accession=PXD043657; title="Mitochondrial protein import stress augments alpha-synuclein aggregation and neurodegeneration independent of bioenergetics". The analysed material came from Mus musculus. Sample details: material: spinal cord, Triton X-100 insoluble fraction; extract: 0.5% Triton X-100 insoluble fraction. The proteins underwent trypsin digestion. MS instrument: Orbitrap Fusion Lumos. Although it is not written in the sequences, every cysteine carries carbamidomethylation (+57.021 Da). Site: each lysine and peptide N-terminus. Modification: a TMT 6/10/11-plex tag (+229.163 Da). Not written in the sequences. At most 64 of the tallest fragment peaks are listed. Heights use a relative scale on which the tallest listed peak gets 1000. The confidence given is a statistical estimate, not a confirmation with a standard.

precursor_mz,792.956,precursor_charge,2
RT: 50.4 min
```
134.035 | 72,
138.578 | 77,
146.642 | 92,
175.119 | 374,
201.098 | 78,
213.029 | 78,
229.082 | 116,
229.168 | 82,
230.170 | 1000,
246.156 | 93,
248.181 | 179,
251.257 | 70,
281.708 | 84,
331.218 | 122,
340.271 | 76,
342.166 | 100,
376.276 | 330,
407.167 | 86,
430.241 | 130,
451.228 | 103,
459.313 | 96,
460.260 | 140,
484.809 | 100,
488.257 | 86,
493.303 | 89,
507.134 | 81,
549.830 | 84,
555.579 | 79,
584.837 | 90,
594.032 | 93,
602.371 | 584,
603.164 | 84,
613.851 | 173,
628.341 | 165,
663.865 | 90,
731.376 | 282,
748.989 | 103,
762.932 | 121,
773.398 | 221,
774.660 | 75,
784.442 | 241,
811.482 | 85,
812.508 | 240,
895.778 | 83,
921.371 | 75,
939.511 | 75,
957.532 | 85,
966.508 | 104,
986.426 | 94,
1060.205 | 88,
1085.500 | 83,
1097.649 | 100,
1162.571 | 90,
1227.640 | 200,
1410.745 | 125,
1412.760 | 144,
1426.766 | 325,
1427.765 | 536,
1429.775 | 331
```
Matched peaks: y1 +K 376.276, y3 +PE 602.371, y5 +PL 812.508, y6^2+ +R 484.809, y7 +E 1097.649, y8^2+ +E 613.851, b2 +EE 488.257, b4 +ER 773.398, b6-NH3 966.508, a1 331.218, a2 460.260, precursor-NH3^2+ 784.442, whole tag 230.170
Peptide matches: {"EEERPLPEK": 0.99}
Modifications: only the fixed ones
Intensity explained: 37%
Cleavages seen: 6 of 8
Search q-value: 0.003
Protein match: Potassium voltage-gated channel subfamily A member 1 (Kcna1, P16388)
Location: 139-147
Precursor neutral mass: 1583.897 Da
Order not fixed by the main ion series: P5-L6, P7-E8